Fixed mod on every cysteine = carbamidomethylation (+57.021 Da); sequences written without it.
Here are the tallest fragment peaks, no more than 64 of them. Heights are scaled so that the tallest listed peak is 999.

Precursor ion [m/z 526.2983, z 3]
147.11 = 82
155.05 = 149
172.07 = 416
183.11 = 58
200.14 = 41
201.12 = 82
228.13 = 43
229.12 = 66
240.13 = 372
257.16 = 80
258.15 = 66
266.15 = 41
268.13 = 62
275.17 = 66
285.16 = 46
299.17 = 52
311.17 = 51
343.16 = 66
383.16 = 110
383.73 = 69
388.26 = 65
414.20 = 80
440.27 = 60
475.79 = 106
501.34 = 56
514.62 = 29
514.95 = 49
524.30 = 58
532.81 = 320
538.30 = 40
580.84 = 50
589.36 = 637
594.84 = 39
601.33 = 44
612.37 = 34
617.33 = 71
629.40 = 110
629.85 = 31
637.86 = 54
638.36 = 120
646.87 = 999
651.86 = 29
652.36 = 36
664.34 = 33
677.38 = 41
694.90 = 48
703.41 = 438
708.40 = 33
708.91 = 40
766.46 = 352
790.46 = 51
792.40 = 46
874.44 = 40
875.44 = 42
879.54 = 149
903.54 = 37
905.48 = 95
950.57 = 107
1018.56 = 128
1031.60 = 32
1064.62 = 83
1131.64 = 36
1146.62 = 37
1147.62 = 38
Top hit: GNIDLNALHQLLQK
Conf.: almost certain
Modifications: none; Molecular formula: C69H117N21O21; Monoisotopic mass: 1575.8733 Da; Error: -0.1 ppm; Intensity explained: 78%; Protein match: Tyrosine phenol-lyase (tpl, A0A0D8FQH8); Protein positions: 158-171; Taxon: Ferrimicrobium acidiphilum; Order taken from the database: G1-N2
Annotated peaks:
147.11 = 82 <y1>
155.05 = 149 <b2-17>
172.07 = 416 <b2>
183.11 = 58 <n/a>
200.14 = 41 <int NI-28>
201.12 = 82 <int ID-28>
228.13 = 43 <int NI>
229.12 = 66 <int ID>
240.13 = 372 <n/a>
257.16 = 80 <a3>
258.15 = 66 <y2-17>
266.15 = 41 <n/a>
268.13 = 62 <b3-17>
275.17 = 66 <y2>
285.16 = 46 <b3>
299.17 = 52 <int LNA>
311.17 = 51 <n/a>
343.16 = 66 <int NID>
383.16 = 110 <b4-17>
383.73 = 69 <y6^2>
388.26 = 65 <y3>
414.20 = 80 <int DLNA>
440.27 = 60 <y7^2>
475.79 = 106 <y8^2>
501.34 = 56 <y4>
514.62 = 29 <n/a>
514.95 = 49 <n/a>
524.30 = 58 <y9-17^2>
532.81 = 320 <y9^2>
538.30 = 40 <n/a>
580.84 = 50 <y10-17^2>
589.36 = 637 <y10^2>
594.84 = 39 <n/a>
601.33 = 44 <n/a>
612.37 = 34 <y5-17>
617.33 = 71 <n/a>
629.40 = 110 <y5>
629.85 = 31 <n/a>
637.86 = 54 <y11-18^2>
638.36 = 120 <y11-17^2>
646.87 = 999 <y11^2>
651.86 = 29 <b12^2>
652.36 = 36 <b12^2+i>
664.34 = 33 <n/a>
677.38 = 41 <n/a>
694.90 = 48 <y12-17^2>
703.41 = 438 <y12^2>
708.40 = 33 <n/a>
708.91 = 40 <n/a>
766.46 = 352 <y6>
790.46 = 51 <n/a>
792.40 = 46 <n/a>
874.44 = 40 <n/a>
875.44 = 42 <n/a>
879.54 = 149 <y7>
903.54 = 37 <n/a>
905.48 = 95 <n/a>
950.57 = 107 <y8>
1018.56 = 128 <n/a>
1031.60 = 32 <n/a>
1064.62 = 83 <y9>
1131.64 = 36 <n/a>
1146.62 = 37 <n/a>
1147.62 = 38 <n/a>

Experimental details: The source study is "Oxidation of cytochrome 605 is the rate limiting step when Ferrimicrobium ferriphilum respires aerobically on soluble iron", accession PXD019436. The sample originates from Ferrimicrobium acidiphilum DSM 19497. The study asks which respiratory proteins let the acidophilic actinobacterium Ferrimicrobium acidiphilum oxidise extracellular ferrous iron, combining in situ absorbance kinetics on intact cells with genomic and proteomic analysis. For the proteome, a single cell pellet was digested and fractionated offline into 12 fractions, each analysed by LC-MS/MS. Recorded for this sample: strain: DSM 19497; material: cells. Proteins were digested with trypsin. The spectra come from Orbitrap Fusion, and fragmentation was by HCD.